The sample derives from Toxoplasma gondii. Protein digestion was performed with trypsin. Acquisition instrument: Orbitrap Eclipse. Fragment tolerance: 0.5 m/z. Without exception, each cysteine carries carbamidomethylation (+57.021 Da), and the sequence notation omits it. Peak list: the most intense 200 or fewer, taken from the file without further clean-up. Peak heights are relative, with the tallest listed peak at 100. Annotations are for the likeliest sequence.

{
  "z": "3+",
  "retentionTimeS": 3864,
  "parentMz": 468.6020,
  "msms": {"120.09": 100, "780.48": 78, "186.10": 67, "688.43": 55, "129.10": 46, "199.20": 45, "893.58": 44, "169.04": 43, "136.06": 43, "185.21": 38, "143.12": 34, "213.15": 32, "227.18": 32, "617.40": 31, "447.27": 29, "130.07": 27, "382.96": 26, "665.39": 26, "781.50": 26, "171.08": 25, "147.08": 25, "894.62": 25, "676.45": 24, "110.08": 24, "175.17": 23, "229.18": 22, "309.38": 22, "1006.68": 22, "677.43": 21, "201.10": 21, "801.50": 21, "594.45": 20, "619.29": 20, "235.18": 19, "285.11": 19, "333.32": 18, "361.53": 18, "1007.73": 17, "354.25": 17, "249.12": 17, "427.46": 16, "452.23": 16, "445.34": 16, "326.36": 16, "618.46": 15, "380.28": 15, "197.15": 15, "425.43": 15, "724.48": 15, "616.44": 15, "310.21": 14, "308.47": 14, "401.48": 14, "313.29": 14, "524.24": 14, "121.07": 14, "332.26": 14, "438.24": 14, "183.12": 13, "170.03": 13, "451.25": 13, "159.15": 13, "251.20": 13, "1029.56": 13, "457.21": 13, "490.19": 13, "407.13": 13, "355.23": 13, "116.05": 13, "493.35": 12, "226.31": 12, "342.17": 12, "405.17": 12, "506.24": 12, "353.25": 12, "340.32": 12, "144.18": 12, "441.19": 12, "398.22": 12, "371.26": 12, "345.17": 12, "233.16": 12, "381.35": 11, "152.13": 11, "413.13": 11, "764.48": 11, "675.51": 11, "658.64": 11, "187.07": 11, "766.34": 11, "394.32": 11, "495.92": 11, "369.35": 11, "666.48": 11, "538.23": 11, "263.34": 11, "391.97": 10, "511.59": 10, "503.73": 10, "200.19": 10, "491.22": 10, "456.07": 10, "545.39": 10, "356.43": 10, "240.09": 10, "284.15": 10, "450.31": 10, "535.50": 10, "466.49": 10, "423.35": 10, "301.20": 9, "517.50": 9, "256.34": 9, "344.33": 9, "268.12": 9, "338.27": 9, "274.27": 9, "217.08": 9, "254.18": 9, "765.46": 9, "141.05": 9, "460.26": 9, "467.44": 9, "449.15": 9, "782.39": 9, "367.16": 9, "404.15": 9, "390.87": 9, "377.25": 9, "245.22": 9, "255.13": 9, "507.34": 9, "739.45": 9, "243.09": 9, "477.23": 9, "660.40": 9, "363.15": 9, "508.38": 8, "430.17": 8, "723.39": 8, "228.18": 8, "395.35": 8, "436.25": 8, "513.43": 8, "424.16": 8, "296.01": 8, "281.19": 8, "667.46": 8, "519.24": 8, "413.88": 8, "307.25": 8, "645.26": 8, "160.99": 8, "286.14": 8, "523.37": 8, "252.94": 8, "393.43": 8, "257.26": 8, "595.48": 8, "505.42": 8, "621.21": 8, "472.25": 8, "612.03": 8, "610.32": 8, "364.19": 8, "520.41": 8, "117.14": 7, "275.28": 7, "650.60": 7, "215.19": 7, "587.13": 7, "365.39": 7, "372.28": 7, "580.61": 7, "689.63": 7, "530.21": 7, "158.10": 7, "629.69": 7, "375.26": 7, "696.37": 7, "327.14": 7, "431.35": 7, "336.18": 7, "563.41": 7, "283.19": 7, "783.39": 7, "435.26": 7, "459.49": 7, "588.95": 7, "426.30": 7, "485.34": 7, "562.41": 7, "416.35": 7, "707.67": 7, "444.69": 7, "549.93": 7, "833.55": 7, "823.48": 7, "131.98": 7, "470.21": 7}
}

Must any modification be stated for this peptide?
Modifications to report: none.

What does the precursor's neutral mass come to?
The m/z less the proton mass (1.00728), all multiplied by 3, is 1402.784 Da.

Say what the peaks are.
mz,ion
147.08,y1
332.26,y3
447.27,y4
665.39,y6
333.32,y6^2
780.48,y7
390.87,y7^2
893.58,y8
186.10,b2
285.11,b3
143.12,b3^2
398.22,b4
739.45,b7
129.10,y1-18
169.04,b2-17
380.28,b4-18
493.35,b5-18
158.10,a2
120.09,imm. F
666.48,y6 isotope
781.50,y7 isotope
894.62,y8 isotope

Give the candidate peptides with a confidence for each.
GQVLLIDAFDGKK [99%]

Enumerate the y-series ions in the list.
y1, y3, y4, y6, y7 and y8.

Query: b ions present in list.
b2, b3, b4 and b7.

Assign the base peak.
Ion: imm. F. m/z: 120.09. Corresponds to the immonium ion of phenylalanine.

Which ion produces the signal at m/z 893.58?
The annotation at m/z 893.58 is y8, which stands for the last 8 residues (IDAFDGKK), charge 1+.